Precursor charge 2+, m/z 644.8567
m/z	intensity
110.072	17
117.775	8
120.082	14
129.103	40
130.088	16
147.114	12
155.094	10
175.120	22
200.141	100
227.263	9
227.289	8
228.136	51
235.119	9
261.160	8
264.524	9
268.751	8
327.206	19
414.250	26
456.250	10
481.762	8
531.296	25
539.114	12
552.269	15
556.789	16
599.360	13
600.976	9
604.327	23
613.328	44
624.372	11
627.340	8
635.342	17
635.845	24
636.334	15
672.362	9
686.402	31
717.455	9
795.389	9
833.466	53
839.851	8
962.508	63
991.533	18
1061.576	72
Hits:
#1 (+57.02)-GIVEFSGKPAAR (prob. 60%)
Matched peaks: 175.120 = y1 +R, 414.250 = y4 +PAA, 599.360 = y6 +GK, 686.402 = y7 +S, 833.466 = y8 +F, 962.508 = y9 +E, 481.762 = y9++, 1061.576 = y10 +V, 531.296 = y10++, 228.136 = b2 +(+57.02)-GI, 327.206 = b3 +V, 456.250 = b4 +E, 200.141 = a2, 635.845 = precursor-H2O++, 120.082 = immonium F

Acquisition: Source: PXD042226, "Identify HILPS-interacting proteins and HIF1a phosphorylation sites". The sample material stems from Homo sapiens. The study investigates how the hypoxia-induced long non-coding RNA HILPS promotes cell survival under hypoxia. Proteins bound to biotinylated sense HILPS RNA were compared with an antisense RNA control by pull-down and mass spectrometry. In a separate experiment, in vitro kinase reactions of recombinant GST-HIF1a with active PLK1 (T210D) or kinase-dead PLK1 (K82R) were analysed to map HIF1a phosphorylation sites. Sample conditions: material: RNA pull-down eluate; treatment: bait: biotinylated sense HILPS RNA. Peptides were generated by digestion with trypsin. Data were collected with HCD fragmentation on Q Exactive.